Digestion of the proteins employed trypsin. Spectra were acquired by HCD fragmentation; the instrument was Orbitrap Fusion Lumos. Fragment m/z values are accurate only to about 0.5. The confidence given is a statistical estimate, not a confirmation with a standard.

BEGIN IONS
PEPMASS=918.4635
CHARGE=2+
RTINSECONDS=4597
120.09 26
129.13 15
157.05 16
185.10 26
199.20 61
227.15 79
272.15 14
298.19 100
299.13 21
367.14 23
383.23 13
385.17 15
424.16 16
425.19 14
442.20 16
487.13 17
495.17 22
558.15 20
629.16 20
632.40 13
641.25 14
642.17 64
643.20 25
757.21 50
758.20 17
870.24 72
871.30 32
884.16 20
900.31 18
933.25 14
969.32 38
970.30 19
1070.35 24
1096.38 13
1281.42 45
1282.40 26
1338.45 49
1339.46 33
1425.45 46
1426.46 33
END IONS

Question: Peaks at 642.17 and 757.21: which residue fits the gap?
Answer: The residue mass of aspartate (D) is 115.03, which matches the gap of 115.04.

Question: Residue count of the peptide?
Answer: It contains 16 residues.

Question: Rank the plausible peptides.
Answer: IIALSGPNTVIDFC[Carbamidomethyl]C[Carbamidomethyl]R (0.99)

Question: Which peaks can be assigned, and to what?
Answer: 120.09 -> immonium F, 157.05 -> y1-H2O, 199.20 -> a2, 227.15 -> b2, 298.19 -> b3, 383.23 -> a4, 495.17 -> y3, 632.40 -> y10-H2O 2+, 641.25 -> y10 2+, 642.17 -> y4, 643.20 -> y4 isotope, 757.21 -> y5, 758.20 -> y5 isotope, 870.24 -> y6, 871.30 -> y6 isotope, 969.32 -> y7, 970.30 -> y7 isotope, 1070.35 -> y8, 1281.42 -> y10, 1282.40 -> y10 isotope, 1338.45 -> y11, 1339.46 -> y11 isotope, 1425.45 -> y12, 1426.46 -> y12 isotope

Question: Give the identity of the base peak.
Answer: That's b3 at m/z 298.19, in other words the first 3 residues (IIA), charge 1+.

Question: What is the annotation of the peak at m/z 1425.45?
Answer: Ion: y12. m/z: 1425.45. Corresponds to the last 12 residues (SGPNTVIDFCCR), charge 1+.

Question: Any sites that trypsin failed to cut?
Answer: There are none.

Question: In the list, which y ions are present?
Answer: y3, y4, y5, y6, y7, y8, y10, y11 and y12.